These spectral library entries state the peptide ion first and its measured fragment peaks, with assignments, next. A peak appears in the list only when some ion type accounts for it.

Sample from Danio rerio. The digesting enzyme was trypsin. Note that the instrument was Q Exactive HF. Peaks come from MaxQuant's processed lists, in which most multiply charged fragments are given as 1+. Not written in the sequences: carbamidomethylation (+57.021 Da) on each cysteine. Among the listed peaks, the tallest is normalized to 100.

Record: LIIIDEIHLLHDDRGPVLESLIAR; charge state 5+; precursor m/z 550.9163
199.181 100 a2
227.175 33 b2
246.156 13 y2
340.258 4 b3
359.242 30 y3
559.358 30 y5
647.701 9 y17+++
671.366 9 y6-NH3
688.400 5 y6
845.963 18 y15++
971.041 5 y17++
1325.757 17 y12
1804.009 18 y16
2054.144 11 y18
2298.223 76 y20
Match confidence: 0.99